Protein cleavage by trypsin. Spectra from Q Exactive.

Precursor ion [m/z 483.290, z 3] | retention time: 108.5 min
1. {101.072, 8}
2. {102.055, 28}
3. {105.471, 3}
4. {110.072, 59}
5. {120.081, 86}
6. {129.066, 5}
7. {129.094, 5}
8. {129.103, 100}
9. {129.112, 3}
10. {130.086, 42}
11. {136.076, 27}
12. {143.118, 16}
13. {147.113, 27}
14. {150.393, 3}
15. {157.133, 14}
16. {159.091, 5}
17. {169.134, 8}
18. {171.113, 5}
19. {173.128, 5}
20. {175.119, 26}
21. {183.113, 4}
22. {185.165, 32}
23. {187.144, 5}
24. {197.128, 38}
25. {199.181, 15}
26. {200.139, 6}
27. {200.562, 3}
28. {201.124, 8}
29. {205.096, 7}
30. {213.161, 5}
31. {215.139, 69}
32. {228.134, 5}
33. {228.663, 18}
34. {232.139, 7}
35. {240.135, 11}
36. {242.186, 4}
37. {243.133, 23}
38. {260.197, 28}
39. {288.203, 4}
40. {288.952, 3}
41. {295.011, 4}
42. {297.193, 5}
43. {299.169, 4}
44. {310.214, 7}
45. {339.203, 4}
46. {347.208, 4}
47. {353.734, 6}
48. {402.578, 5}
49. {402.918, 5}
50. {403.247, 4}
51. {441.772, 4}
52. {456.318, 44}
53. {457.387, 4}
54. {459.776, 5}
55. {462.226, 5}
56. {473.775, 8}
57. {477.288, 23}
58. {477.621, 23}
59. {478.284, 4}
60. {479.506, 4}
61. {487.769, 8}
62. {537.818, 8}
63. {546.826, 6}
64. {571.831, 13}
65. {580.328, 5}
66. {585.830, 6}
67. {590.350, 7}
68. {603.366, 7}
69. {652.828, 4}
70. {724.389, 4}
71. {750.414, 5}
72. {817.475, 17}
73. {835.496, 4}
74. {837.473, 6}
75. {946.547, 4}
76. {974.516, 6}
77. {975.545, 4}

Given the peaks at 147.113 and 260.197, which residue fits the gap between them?
The distance between the peaks is 113.084, which fits the residue mass of leucine or isoleucine (L/I), 113.084.

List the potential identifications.
ELLEKELHPVLK
Posterior probability: 99%

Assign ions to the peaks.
[(102.06, "a1"), (110.07, "imm H"), (129.10, "y1-H2O"), (130.09, "y1-NH3"), (147.11, "y1"), (169.13, "int. PV-CO"), (185.17, "int. VL-CO"), (197.13, "int. PV"), (213.16, "int. VL"), (215.14, "a2"), (228.66, "y4^2"), (242.19, "y2-H2O"), (243.13, "b2"), (260.20, "y2"), (297.19, "y5^2"), (310.21, "int. PVL"), (353.73, "y6^2"), (402.58, "y10^3"), (456.32, "y4"), (477.29, "prec-H2O^3"), (477.62, "prec-H2O^3 M+1"), (487.77, "b8-H2O^2"), (537.82, "y9-H2O^2"), (546.83, "y9^2"), (585.83, "b10-H2O^2"), (603.37, "y10^2"), (724.39, "b6-H2O"), (835.50, "y7"), (837.47, "b7-H2O")]